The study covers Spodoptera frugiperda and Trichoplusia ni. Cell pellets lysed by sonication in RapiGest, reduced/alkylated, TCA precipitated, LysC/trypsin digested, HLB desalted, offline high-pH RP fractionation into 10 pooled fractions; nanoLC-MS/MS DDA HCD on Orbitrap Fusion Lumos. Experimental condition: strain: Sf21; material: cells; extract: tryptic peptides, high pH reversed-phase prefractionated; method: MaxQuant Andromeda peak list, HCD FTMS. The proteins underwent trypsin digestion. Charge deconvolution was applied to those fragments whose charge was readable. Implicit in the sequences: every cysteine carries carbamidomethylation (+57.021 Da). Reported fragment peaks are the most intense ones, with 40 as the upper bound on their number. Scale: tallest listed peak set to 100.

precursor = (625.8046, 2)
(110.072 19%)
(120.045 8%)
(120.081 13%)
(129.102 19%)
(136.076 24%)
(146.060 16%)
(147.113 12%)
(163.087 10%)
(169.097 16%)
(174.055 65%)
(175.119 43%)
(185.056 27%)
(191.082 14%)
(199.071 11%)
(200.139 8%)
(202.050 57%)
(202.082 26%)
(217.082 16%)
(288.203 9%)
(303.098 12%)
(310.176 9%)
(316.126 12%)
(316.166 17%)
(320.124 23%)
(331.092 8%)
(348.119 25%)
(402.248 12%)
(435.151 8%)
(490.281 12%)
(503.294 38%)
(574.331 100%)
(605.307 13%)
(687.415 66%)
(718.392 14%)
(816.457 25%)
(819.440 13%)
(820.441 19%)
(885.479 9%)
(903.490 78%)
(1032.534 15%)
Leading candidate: W(+31.99)ESEIATNIR (prob. 0.90)
PTMs: dioxidation on W1 | Calculated mass: 1249.5939 Da | Mass error: +0.6 ppm | Bonds covered: 9 of 9 | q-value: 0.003 | Measured neutral mass: 1249.595 Da | Order taken from the database: none
Peaks accounted for: y1 at 175.119 | a1 at 191.082 | int. ES-H2O at 199.071 | int. ES at 217.082 | y2 at 288.203 | a2 at 320.124 | b2 at 348.119 | y3 at 402.248 | b3 at 435.151 | y4 at 503.294 | y5 at 574.331 | y6 at 687.415 | y7 at 816.457 | y8-H2O at 885.479 | y8 at 903.490 | y9 at 1032.534